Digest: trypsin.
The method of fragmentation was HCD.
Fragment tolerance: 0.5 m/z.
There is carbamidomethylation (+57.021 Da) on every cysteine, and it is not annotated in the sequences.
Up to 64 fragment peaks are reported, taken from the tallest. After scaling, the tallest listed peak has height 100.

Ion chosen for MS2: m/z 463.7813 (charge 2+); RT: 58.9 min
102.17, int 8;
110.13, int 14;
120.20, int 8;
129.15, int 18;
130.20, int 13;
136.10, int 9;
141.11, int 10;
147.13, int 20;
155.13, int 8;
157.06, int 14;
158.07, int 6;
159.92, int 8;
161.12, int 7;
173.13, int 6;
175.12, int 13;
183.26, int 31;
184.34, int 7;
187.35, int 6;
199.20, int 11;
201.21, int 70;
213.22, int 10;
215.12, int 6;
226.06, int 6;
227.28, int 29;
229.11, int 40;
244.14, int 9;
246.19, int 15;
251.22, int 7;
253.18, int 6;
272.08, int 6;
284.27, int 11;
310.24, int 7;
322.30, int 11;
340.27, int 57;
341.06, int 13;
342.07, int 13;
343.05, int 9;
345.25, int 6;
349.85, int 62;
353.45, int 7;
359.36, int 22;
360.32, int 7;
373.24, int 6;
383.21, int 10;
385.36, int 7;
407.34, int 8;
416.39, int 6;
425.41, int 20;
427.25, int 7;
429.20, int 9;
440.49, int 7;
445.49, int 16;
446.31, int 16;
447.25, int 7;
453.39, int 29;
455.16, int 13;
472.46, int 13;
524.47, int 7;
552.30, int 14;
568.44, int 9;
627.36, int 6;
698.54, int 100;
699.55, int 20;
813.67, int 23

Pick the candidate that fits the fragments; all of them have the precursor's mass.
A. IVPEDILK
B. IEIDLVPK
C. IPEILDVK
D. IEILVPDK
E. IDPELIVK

IDPELIVK, choice E.

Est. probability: 99%
Assigned peaks: y6 (698.54); a2 (201.21); y6 2+ (349.85); b2 (229.11); y7 (813.67); y3 (359.36); y1 (147.13); y6 isotope (699.55); y1-H2O (129.15); y2 (246.19); y4 (472.46); b5 (568.44); y7 2+ (407.34); a4 (427.25); y3 isotope (360.32)